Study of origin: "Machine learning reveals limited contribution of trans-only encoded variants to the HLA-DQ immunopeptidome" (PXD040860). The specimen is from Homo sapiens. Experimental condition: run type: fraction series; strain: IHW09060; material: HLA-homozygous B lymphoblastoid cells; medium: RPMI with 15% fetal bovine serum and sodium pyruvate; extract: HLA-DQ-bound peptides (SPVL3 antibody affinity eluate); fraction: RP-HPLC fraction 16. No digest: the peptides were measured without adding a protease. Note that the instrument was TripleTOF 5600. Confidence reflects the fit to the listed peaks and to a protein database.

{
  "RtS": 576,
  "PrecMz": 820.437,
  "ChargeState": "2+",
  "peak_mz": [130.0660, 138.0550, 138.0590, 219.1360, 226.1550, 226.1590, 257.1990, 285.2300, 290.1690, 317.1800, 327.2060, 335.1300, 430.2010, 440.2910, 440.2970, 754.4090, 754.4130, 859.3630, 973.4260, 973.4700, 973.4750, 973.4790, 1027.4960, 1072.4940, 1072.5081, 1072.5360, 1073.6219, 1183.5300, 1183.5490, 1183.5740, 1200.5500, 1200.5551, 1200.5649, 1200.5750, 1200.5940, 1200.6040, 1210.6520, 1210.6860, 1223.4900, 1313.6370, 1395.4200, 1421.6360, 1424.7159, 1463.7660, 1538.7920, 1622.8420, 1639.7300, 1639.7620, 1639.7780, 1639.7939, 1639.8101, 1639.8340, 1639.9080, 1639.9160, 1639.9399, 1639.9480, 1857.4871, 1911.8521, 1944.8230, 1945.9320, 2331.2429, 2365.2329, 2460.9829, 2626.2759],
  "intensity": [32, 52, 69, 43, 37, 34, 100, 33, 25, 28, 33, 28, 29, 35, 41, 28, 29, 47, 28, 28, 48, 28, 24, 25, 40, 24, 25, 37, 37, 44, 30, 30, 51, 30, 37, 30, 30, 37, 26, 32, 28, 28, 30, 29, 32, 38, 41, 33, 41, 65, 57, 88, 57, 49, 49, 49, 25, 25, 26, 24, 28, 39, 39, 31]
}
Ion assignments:
| m/z | ion |
|---|---|
| 430.2010 | y4 |
| 973.4700 | y8 |
| 1072.5081 | y9 +V |
| 1200.5750 | y10 +Q |
| 1313.6370 | y11 +I |
| 1538.7920 | y13 +PK |
| 327.2060 | b3 +TPK |
| 440.2910 | b4 +I |
| 1073.6219 | b9 |
| 1210.6860 | b10 +H |
| 754.4090 | b13++ +PAE |
| 1183.5490 | y10-NH3 |
| 1424.7159 | y12-NH3 |
Candidate: TPKIQVYSRHPAEN 0.99
Elemental formula: C72H114N22O22 | Source protein: Beta-2-microglobulin (B2M, P61769) | Residues: 24-37 | Precursor neutral mass: 1638.859 Da